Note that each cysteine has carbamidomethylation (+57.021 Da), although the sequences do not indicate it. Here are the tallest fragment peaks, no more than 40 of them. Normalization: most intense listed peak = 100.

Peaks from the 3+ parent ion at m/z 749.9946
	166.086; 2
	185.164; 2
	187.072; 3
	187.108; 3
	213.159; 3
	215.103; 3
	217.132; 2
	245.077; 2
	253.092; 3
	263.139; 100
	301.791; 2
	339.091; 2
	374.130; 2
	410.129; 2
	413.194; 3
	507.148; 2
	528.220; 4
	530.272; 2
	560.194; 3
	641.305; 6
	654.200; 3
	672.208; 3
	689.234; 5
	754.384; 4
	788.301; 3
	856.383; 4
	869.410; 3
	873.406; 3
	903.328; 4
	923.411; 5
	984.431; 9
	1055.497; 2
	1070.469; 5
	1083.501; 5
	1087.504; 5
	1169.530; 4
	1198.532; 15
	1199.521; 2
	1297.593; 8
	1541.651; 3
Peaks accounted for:
166.086 y1 +F
263.139 y2 +P
187.072 b2 +AD
560.194 b6
689.234 b7 +E
788.301 b8 +V
903.328 b9 +D
672.208 b7-NH3
984.431 b18-H2O 2+
187.108 internal-VD-CO
215.103 internal-VD
245.077 internal-DE
253.092 internal-DH
374.130 internal-DNGS
413.194 internal-HFQ
528.220 internal-DHFQ
Putative IDs:
1. ADNGSDEVDVDDLLDHFQPF: good, 90%
Molecular formula: C97H138N24O38 | Intensity explained: 61% | Bonds covered: 7 of 19 | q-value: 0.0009 | Protein match: Nitronate monooxygenase domain-containing protein (SMACR_01661, A0A8S9A171) | Protein's organism: Sordaria macrospora | Measured neutral mass: 2246.962 Da | Peptide ends: one end was not made by the enzyme

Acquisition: The sample under study is from Sordaria macrospora. Conditions of this sample: strain: R19027 (wild type); genotype: wild type; genome: PRJNA391581; material: mycelium; time: 7 days; medium: BMM liquid medium; method: trypsin digestion, pH 8. Peptides were produced with trypsin as the protease.